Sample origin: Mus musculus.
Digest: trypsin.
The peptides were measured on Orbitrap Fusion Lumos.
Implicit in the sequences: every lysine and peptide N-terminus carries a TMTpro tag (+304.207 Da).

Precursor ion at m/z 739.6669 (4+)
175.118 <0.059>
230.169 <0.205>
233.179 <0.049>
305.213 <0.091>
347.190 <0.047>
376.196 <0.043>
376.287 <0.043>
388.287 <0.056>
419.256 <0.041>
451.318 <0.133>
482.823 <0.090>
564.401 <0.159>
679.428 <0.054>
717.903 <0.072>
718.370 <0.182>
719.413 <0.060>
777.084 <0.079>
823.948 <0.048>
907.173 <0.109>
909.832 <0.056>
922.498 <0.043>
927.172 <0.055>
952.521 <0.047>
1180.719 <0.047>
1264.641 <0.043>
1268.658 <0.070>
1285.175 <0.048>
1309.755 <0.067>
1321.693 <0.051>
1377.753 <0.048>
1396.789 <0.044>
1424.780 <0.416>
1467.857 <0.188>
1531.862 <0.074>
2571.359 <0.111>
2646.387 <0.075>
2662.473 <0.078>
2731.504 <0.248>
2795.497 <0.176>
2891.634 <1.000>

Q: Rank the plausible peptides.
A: NLKSEEDM[+15.9949]KGSEDLK (prob. 99%)

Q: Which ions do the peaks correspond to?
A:
- b7, 1424.780
- y8-64, 1467.857
- y2, 564.401
- y1, 451.318
- tag ion, 305.213
- b3(2+), 482.823
- y8, 1531.862
- b6, 1309.755
- y3, 679.428
- y9(2+), 823.948
- b5, 1180.719
- y6, 952.521
- a7, 1396.789
- b1, 419.256

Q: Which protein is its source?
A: Myoglobin (Mb, P04247), residues 49 to 63.